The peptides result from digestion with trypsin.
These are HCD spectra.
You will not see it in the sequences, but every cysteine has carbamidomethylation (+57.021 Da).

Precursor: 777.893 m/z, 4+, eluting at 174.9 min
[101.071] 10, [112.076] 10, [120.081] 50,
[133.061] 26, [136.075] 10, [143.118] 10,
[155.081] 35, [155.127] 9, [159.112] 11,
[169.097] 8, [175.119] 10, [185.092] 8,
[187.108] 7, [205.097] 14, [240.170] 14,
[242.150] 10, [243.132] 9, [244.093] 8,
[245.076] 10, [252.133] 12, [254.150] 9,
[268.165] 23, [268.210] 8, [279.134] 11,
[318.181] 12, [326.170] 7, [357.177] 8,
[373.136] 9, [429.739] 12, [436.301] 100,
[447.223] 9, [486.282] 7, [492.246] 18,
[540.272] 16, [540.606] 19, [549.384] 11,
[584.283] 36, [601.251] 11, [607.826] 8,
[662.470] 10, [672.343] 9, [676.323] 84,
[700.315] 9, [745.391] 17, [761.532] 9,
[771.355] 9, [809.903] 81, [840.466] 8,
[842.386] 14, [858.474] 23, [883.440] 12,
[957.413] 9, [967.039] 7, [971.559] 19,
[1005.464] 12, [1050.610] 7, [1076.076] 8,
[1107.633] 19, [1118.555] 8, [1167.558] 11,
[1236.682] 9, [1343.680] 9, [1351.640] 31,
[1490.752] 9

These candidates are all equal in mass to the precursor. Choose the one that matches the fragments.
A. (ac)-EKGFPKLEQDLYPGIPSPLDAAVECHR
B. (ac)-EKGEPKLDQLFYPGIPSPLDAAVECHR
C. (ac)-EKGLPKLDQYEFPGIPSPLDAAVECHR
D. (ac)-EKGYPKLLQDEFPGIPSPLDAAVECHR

Option D.

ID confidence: 0.99
Fragment matches: 101.071 (Imm-Q), 120.081 (Imm-F), 136.075 (Imm-Y), 155.081 (int(PG)), 175.119 (y1), 185.092 (int(PS)), 242.150 (int(LQ)), 244.093 (int(QD)), 245.076 (int(DE)), 268.165 (int(PGI)), 326.170 (int(PLD)), 357.177 (b3), 373.136 (int(QDE)), 429.739 (b7++), 486.282 (b8++), 540.272 (y15+++), 540.606 (y15+++ isotope), 584.283 (y10++), 601.251 (y4), 607.826 (b10++), 672.343 (b11++), 676.323 (y12++), 700.315 (y5), 745.391 (b6), 771.355 (y6), 809.903 (y15++), 840.466 (b7-H2O), 842.386 (y7), 858.474 (b7), 883.440 (y16++), 957.413 (y8), 971.559 (b8), 1005.464 (y18++), 1167.558 (y10), 1343.680 (b11), 1351.640 (y12), 1490.752 (b12)